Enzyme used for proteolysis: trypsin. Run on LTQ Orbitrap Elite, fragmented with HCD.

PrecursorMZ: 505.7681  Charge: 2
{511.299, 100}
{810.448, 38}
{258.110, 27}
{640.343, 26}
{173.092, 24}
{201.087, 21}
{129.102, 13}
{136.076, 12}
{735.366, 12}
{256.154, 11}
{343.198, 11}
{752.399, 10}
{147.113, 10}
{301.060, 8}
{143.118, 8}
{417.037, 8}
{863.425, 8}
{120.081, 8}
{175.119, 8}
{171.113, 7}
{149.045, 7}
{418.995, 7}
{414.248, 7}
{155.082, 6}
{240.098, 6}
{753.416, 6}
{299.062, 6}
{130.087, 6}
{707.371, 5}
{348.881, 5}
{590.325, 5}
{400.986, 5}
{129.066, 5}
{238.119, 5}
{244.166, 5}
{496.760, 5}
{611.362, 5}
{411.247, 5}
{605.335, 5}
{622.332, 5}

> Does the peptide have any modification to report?
No, none to report.

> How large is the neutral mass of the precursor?
The m/z less the proton mass (1.00728), all multiplied by 2, is 1009.522 Da.

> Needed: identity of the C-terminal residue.
Arginine (R).

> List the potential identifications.
AEGLEPPAAR - 99%

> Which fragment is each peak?
511.299 y5; 810.448 y8; 258.110 b3; 640.343 y6; 173.092 a2; 201.087 b2; 256.154 y5 2+; 143.118 internal GL-CO; 175.119 y1; 171.113 internal GL; 414.248 y4; 240.098 b3-H2O; 496.760 parent-H2O 2+; 622.332 y6-H2O

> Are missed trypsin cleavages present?
None were missed.

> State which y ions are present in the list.
y1, y4, y5, y6 and y8.

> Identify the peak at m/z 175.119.
The peak at m/z 175.119 is the ion y1, which here means the last residue (R), charge 1+.